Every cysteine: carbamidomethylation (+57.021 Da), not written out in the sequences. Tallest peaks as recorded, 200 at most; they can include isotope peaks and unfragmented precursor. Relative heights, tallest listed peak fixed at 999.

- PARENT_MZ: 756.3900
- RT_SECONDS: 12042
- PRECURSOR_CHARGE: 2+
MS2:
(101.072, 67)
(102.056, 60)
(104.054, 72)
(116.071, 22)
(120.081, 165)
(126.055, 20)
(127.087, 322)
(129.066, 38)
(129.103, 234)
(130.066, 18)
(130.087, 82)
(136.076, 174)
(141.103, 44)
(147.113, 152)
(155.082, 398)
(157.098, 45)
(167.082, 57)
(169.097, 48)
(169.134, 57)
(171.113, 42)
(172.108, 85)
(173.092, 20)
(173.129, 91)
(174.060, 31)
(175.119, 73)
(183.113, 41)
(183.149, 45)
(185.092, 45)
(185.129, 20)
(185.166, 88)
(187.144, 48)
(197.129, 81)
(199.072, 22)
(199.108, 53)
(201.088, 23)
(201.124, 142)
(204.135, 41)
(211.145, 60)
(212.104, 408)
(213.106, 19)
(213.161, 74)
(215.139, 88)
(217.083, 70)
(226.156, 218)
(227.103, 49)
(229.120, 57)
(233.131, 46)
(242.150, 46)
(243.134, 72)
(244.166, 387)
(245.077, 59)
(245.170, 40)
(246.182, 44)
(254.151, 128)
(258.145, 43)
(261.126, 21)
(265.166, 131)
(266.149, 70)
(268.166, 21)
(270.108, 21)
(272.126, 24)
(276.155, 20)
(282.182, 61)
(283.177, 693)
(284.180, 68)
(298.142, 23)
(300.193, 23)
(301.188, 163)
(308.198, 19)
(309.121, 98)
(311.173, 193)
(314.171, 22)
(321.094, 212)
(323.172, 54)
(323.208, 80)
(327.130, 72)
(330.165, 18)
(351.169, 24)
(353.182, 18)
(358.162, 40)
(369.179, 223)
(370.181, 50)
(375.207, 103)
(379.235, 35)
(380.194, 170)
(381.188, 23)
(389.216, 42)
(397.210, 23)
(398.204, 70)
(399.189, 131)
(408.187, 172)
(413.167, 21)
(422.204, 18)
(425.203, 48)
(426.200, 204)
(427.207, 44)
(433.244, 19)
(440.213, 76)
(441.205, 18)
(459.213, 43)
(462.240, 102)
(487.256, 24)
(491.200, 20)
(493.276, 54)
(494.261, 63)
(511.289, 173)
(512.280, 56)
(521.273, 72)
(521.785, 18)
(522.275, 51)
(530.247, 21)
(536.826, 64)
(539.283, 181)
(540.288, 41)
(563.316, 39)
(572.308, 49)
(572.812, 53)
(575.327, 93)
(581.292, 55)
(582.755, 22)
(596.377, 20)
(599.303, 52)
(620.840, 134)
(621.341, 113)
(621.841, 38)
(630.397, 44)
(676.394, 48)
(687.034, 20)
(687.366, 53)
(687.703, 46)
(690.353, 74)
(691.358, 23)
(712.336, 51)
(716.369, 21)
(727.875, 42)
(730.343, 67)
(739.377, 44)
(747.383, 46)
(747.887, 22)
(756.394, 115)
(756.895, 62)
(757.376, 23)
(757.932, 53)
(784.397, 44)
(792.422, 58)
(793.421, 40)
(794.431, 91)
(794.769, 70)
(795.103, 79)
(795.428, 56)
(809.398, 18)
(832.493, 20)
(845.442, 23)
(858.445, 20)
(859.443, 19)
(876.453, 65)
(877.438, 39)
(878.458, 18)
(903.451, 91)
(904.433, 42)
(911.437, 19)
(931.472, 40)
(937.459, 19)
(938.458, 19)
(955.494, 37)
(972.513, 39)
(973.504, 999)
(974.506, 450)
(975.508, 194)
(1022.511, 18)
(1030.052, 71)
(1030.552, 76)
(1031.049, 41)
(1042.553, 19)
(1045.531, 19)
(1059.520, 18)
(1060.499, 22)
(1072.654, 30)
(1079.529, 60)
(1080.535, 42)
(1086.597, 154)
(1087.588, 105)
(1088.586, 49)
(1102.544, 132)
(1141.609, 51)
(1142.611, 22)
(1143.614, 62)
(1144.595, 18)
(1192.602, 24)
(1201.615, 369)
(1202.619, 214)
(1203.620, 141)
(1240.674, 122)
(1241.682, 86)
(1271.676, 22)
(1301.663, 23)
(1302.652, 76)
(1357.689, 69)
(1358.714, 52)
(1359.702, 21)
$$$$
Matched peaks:
973.504,y9
283.177,a4
974.506,y9 13C
212.104,b3
155.082,b2
244.166,y2
1201.615,y11
127.087,a2
129.103,y1-18
369.179,internal-PGVD
226.156,y2-18
1202.619,y11 13C
426.200,b5
975.508,y9 13C2
311.173,b4
539.283,b6
511.289,a6
408.187,b5-18
1086.597,y10
147.113,y1
1203.620,y11 13C2
399.189,internal-PSVN(+0.98)
254.151,internal-PGV
756.394,prec^2
375.207,y3
462.240,y4
575.327,y5
130.087,y1-17
690.353,y6
521.273,b6-18
104.054,immonium M
398.204,a5
284.180,a4 13C
876.453,y8
756.895,prec^2 13C
599.303,internal-PSVN(+0.98)LS
522.275,b6-18 13C
370.181,internal-PGVD 13C
747.383,prec-18^2
427.207,b5 13C
540.288,b6 13C
245.170,y2 13C
955.494,y9-18
272.126,internal-GVD
487.256,y9^2
691.358,y6 13C
747.887,prec-18^2 13C
858.445,y8-18
213.106,b3 13C
938.458,b10 13C
859.443,y8-18 13C
937.459,b10
Candidates:
  GPGVDLPSVN(+0.98)LSMPK 99%
Modifications: deamidation on N10
Calculated mass: 1510.7701 Da
Matched intensity: 52%
Cleavages seen: 12 of 14
Neutral mass: 1510.765 Da

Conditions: The sample was sourced from Homo sapiens. Acquired with HCD fragmentation.